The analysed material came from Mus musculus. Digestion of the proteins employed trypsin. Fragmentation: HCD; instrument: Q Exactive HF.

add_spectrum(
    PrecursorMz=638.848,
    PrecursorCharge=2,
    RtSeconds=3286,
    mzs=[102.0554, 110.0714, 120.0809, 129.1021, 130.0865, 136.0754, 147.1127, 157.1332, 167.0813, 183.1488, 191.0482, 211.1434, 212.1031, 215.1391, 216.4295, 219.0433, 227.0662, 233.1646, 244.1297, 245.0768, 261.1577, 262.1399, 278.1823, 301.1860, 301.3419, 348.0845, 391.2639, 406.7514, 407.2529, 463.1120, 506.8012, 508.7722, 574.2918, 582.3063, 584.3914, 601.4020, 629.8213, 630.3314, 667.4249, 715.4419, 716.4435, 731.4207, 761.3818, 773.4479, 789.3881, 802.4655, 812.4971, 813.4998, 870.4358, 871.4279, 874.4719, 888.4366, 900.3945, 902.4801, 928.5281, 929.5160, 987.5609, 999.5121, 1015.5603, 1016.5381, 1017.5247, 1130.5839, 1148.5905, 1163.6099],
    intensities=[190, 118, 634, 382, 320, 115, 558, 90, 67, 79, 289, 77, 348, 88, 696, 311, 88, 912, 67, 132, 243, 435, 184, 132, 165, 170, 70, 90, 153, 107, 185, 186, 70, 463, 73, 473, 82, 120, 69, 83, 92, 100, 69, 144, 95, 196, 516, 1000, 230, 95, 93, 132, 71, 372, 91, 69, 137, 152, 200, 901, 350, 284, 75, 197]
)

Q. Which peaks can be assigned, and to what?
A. 102.0554: imm(E); 120.0809: imm(F); 129.1021: y1-H2O+; 130.0865: y1-NH3+; 147.1127: y1+; 233.1646: a2+; 244.1297: y2-H2O+; 261.1577: b2+; 262.1399: y2+; 508.7722: y8++; 582.3063: y9++; 630.3314: precursor-NH3++; 773.4479: y6+; 789.3881: b6+; 874.4719: a7+; 902.4801: b7+; 987.5609: a8+; 999.5121: y8-NH3+; 1015.5603: b8+; 1016.5381: y8+; 1130.5839: b9+; 1163.6099: y9+

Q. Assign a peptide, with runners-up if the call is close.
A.
1) LFNEERLIDK - confident